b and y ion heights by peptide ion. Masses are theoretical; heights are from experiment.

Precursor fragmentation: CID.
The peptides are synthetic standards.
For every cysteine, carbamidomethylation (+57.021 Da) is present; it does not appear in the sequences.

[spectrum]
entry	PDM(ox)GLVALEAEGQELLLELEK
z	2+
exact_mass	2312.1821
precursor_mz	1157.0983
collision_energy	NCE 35
360.1224 : 41 "b3";
389.2395 : 177 "y3";
518.2820 : 232 "y4";
530.2279 : 97 "b5";
586.3321 : 27 "y10++";
629.2963 : 193 "b6";
631.3661 : 260 "y5";
650.8534 : 15 "y11++";
686.3719 : 46 "y12++";
700.3334 : 237 "b7";
744.4502 : 296 "y6";
813.4175 : 407 "b8";
857.5342 : 259 "y7";
942.4601 : 482 "b9";
977.5408 : 348 "y18++";
986.5768 : 73 "y8";
1051.0585 : 347 "y19++";
1114.6354 : 405 "y9";
1142.5398 : 321 "b11";
1171.6569 : 483 "y10";
1199.5613 : 23 "b12";
1300.6995 : 468 "y11";
1327.6199 : 120 "b13";
1371.7366 : 748 "y12";
1456.6625 : 88 "b14";
1500.7792 : 999 "y13";
1569.7465 : 266 "b15";
1613.8633 : 543 "y14";
1682.8306 : 273 "b16";
1684.9004 : 807 "y15";
1783.9688 : 68 "y16";
1795.9147 : 125 "b17";
1897.0529 : 11 "y17";
1924.9573 : 60 "b18";
1954.0743 : 88 "y18"

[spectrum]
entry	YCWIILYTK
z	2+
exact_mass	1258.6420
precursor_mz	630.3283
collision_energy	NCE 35
248.1605 : 36 "y2";
262.6576 : 1 "y4++";
319.1996 : 2 "y5++";
324.1013 : 315 "b2";
411.2238 : 152 "y3";
468.7813 : 5 "y7++";
510.1806 : 123 "b3";
524.3079 : 152 "y4";
548.7966 : 63 "y8++";
623.2646 : 38 "b4";
637.3920 : 151 "y5";
736.3487 : 93 "b5";
750.4760 : 223 "y6";
849.4327 : 101 "b6";
936.5553 : 999 "y7";
1012.4961 : 58 "b7";
1096.5859 : 35 "y8";
1113.5438 : 15 "b8"

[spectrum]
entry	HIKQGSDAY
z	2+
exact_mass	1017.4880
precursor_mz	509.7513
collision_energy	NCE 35
182.0812 : 324 "y1";
251.1503 : 320 "b2";
253.1183 : 81 "y2";
254.1555 : 85 "b4++";
326.1823 : 339 "b6++";
368.1452 : 33 "y3";
383.6957 : 688 "b7++";
384.6798 : 215 "y7++";
419.2143 : 893 "b8++";
441.2218 : 48 "y8++";
455.1772 : 103 "y4";
640.2573 : 102 "y6";
651.3573 : 240 "b6";
768.3522 : 999 "y7";
837.4213 : 233 "b8";
881.4363 : 500 "y8"

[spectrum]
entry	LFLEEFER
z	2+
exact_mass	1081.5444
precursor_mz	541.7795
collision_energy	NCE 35
175.1190 : 16 "y1";
261.1598 : 395 "b2";
290.6399 : 1 "y4++";
304.1616 : 31 "y2";
355.1612 : 1 "y5++";
374.2438 : 97 "b3";
411.7032 : 101 "y6++";
451.2299 : 100 "y3";
485.2375 : 65 "y7++";
503.2864 : 74 "b4";
580.2725 : 180 "y4";
632.3290 : 39 "b5";
709.3151 : 419 "y5";
779.3974 : 17 "b6";
822.3992 : 999 "y6";
908.4400 : 35 "b7";
969.4677 : 58 "y7"

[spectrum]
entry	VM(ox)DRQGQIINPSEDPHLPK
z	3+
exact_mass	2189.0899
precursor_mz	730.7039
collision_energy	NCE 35
244.1656 : 182 "y2";
259.6232 : 24 "b4++";
296.1843 : 50 "y5++";
352.1632 : 11 "b6++";
353.6978 : 33 "y6++";
357.2496 : 130 "y3";
362.1380 : 28 "b3";
416.1925 : 511 "b7++";
418.2191 : 53 "y7++";
472.7346 : 548 "b8++";
494.3085 : 52 "y4";
510.2614 : 727 "y9++";
518.2391 : 66 "b4";
529.2766 : 473 "b9++";
567.2829 : 577 "y10++";
586.2980 : 741 "b10++";
591.3613 : 487 "y5";
623.8250 : 172 "y11++";
646.2977 : 91 "b5";
678.3405 : 377 "b12++";
680.3670 : 119 "y12++";
703.3192 : 876 "b6";
706.3882 : 153 "y6";
744.3963 : 16 "y13++";
800.3752 : 210 "b14++";
831.3777 : 178 "b7";
835.4308 : 100 "y7";
836.9363 : 38 "y15++";
922.4629 : 83 "y8";
944.4619 : 297 "b8";
973.9731 : 870 "b17++";
1019.5156 : 999 "y9";
1022.4995 : 68 "b18++";
1057.5459 : 240 "b9";
1133.5586 : 487 "y10";
1171.5889 : 338 "b10";
1246.6426 : 36 "y11";
1268.6416 : 14 "b11";
1484.7162 : 9 "b13";
1599.7432 : 5 "b14"

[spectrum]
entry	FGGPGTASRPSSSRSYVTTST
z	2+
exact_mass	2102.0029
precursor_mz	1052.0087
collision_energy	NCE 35
308.1452 : 3 "y3";
359.1714 : 2 "b4";
409.1929 : 5 "y4";
416.1928 : 4 "b5";
508.2514 : 6 "b11++";
508.2613 : 6 "y5";
517.2405 : 21 "b6";
544.7646 : 9 "y10++";
588.2776 : 30 "b7";
588.2806 : 30 "y11++";
671.3246 : 9 "y6";
673.3340 : 185 "b14++";
675.3097 : 9 "b8";
714.8575 : 27 "y13++";
758.3567 : 36 "y7";
758.3735 : 36 "y14++";
793.8921 : 35 "y15++";
798.3817 : 51 "b16++";
831.4108 : 320 "b9";
844.4159 : 46 "y16++";
847.9159 : 25 "b17++";
872.9266 : 33 "y17++";
898.4398 : 44 "b18++";
914.4578 : 36 "y8";
921.4531 : 53 "y18++";
928.4636 : 29 "b10";
948.9636 : 81 "b19++";
949.9637 : 100 "y19++";
978.4745 : 205 "y20++";
992.4796 : 390 "b20++";
1001.4898 : 999 "y9";
1015.4955 : 72 "b11";
1088.5219 : 32 "y10";
1102.5276 : 30 "b12";
1175.5538 : 11 "y11";
1189.5596 : 13 "b13";
1272.6067 : 436 "y12";
1345.6608 : 24 "b14";
1428.7078 : 11 "y13";
1432.6927 : 3 "b15";
1515.7397 : 4 "y14";
1586.7769 : 2 "y15";
1744.8461 : 2 "y17"

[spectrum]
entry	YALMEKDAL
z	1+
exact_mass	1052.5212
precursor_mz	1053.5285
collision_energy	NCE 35
348.1918 : 50 "b3";
446.2609 : 122 "y4";
479.2323 : 20 "b4";
575.3035 : 139 "y5";
608.2748 : 115 "b5";
706.3440 : 114 "y6";
736.3698 : 89 "b6";
819.4280 : 121 "y7";
851.3968 : 449 "b7";
890.4652 : 7 "y8";
922.4339 : 999 "b8"

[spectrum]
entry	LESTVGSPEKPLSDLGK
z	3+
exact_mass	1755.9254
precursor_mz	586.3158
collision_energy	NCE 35
204.1343 : 1 "y2";
243.1339 : 101 "b2";
260.1423 : 1 "y5++";
317.2183 : 20 "y3";
330.1660 : 9 "b3";
365.2107 : 16 "y7++";
429.2582 : 4 "y8++";
431.2137 : 6 "b4";
432.2453 : 2 "y4";
493.7795 : 14 "y9++";
514.7666 : 6 "b10++";
519.2773 : 7 "y5";
530.2820 : 27 "b5";
542.3058 : 28 "y10++";
585.8219 : 1 "y11++";
614.3326 : 117 "y12++";
632.3614 : 3 "y6";
663.8668 : 78 "y13++";
674.3356 : 5 "b7";
714.3907 : 72 "y14++";
720.8644 : 7 "b14++";
729.4141 : 37 "y7";
757.9067 : 999 "y15++";
771.3883 : 1 "b8";
805.9172 : 2 "b16++";
822.4280 : 66 "y16++";
857.5091 : 3 "y8";
900.4309 : 6 "b9";
986.5517 : 1 "y9";
1028.5259 : 4 "b10";
1083.6045 : 1 "y10";
1227.6580 : 1 "y12"